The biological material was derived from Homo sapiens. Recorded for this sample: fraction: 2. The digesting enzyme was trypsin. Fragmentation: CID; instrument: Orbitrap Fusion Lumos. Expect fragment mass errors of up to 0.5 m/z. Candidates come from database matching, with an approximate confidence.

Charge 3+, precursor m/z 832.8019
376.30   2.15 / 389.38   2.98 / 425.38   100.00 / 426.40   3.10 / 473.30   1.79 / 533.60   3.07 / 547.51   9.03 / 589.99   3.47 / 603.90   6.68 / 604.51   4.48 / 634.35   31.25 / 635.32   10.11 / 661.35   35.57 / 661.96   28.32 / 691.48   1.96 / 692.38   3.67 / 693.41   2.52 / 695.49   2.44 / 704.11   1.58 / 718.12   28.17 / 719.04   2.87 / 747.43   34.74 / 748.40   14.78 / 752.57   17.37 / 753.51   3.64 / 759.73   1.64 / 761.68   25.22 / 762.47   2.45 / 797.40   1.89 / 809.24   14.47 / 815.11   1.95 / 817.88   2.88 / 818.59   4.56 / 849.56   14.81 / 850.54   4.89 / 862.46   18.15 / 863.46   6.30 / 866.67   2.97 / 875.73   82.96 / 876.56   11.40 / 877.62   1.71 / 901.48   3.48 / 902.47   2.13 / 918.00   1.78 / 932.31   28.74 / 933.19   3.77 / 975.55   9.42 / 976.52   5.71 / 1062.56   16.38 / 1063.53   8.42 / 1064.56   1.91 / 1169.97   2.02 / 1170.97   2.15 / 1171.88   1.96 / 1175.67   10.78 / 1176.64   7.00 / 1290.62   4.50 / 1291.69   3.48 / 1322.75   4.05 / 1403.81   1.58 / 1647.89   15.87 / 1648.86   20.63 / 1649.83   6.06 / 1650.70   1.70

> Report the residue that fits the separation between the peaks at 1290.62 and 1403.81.
Difference 113.19, in line with leucine or isoleucine (L/I) (residue mass 113.08).

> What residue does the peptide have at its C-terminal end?
Arginine, i.e. R.

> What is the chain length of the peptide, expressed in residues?
The peptide has 17 residues.

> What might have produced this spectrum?
(+229.16)-K(+229.16)FDPFLDLSLDIPSQFR, secure

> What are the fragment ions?
  425.38 b3++
  875.73 b11++
  661.35 b7++
  747.43 y6
  634.35 y5
  932.31 b12++
  718.12 b8++
  761.68 b9++
  862.46 y7
  752.57 b9-H2O++
  1062.56 y9
  1647.89 y14
  849.56 b3
  748.40 y6 isotope
  809.24 b10-H2O++
  1175.67 y10
  635.32 y5 isotope
  975.55 y8
  547.51 b5++
  1063.53 y9 isotope
  1176.64 y10 isotope
  603.90 b6++
  863.46 y7 isotope
  976.52 y8 isotope
  850.54 b3 isotope
  1290.62 y11
  1291.69 y11 isotope
  866.67 b11-H2O++
  817.88 b10++
  1403.81 y12

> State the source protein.
Ubiquitin carboxyl-terminal hydrolase 3 (USP3, Q9Y6I4), residues 333 to 349.

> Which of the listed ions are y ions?
y5, y6, y7, y8, y9, y10, y11, y12 and y14.

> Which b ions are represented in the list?
b3, b5, b6, b7, b8, b9, b10, b11 and b12.